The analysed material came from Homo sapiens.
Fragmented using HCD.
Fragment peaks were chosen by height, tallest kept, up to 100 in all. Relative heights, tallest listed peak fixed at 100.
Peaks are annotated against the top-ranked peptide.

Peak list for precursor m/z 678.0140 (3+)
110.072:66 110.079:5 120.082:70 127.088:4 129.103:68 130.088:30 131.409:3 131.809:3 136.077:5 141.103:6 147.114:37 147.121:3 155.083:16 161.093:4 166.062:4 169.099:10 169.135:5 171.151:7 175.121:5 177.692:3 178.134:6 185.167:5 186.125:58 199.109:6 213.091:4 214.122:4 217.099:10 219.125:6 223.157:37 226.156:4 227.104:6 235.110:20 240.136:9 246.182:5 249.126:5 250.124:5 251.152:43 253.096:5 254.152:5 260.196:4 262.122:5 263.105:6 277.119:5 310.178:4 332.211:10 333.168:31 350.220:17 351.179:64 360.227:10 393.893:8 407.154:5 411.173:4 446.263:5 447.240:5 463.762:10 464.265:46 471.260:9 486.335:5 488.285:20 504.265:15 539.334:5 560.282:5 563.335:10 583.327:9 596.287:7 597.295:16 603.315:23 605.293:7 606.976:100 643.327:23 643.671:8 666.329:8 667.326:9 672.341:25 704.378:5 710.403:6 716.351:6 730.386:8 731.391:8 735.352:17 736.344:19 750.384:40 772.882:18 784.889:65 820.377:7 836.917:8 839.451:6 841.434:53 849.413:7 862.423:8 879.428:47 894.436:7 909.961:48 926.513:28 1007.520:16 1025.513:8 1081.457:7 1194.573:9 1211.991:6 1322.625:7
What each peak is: 606.976 [y(15)+++]; 120.082 [imm. F]; 129.103 [y(1)-H2O]; 110.072 [imm. H]; 784.889 [y(13)++]; 351.179 [b(3)]; 186.125 [a(2)]; 841.434 [y(14)++]; 909.961 [y(15)++]; 879.428 [y(7)]; 464.265 [b(4)]; 251.152 [internal HI]; 750.384 [y(6)]; 223.157 [internal HI-CO]; 147.114 [y(1)]; 333.168 [b(3)-H2O]; 130.088 [y(1)-NH3]; 672.341 [p-NH3+++]; 603.315 [y(5)]; 488.285 [y(4)]; 235.110 [internal FD-CO]; 772.882 [b(13)++]; 735.352 [y(12)++]; 350.220 [internal VHI]; 1007.520 [y(8)]; 597.295 [y(10)++]; 504.265 [y(8)++]; 563.335 [b(5)]; 360.227 [y(3)]; 471.260 [y(4)-NH3]; 836.917 [b(14)++]; 1025.513 [b(9)]; 1322.625 [y(11)]; 839.451 [b(7)]; 710.403 [b(6)]; 263.105 [internal FD]; 249.126 [internal FE-CO]; 246.182 [y(2)]; 277.119 [internal FE]; 447.240 [b(4)-NH3]; 214.122 [b(2)]
Candidate: NVHIVFEGEKEFDQNVK [0.99]
Modified residues: none; Monoisotopic mass: 2031.0062 Da; Precursor mass error: +6.9 ppm; Intensity explained: 74%; Bonds covered: 14 of 16; From protein: Cysteine and histidine-rich domain-containing protein 1 (CHORDC1, Q9UHD1); Location: 265-281; Taxon: Homo sapiens; Stretches of unproven order: N1-V2, G8-E9